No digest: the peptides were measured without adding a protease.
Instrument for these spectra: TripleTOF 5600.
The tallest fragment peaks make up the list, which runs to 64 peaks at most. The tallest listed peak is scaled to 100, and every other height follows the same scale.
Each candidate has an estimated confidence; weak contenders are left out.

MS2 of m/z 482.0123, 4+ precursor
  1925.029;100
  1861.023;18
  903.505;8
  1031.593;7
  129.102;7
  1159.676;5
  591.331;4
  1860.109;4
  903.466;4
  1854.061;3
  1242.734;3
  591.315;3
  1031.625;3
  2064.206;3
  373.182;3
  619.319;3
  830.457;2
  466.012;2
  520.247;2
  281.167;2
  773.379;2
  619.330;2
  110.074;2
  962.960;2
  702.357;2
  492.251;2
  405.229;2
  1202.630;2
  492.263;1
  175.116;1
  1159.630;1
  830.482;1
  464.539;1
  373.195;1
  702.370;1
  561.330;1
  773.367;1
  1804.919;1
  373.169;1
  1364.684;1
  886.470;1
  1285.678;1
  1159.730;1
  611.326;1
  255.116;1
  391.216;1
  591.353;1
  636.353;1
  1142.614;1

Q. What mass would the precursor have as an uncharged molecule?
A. 1924.020 Da = 4 × (m/z − 1.00728).

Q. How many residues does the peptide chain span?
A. Number of residues: 15.

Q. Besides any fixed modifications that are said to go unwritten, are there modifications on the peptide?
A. Yes, this peptide carries oxidation on M6.

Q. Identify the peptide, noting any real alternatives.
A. TDRFVM[Oxidation]KKLNDRVMR - almost certain

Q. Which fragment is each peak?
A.
- 1925.03: parent
- 1031.59: y8
- 1159.68: y9
- 591.33: a5
- 903.47: y7
- 373.18: b3
- 619.32: b5
- 830.46: b7-CH4SO
- 466.01: parent-CH4SO++++
- 520.25: b4
- 281.17: y4++
- 702.36: b6-CH4SO
- 492.25: a4
- 405.23: y3
- 175.12: y1
- 561.33: y4
- 773.37: y6-NH3
- 1364.68: b11
- 886.47: y7-NH3
- 1142.61: y9-NH3

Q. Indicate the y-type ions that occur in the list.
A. y1, y3, y4, y7, y8 and y9.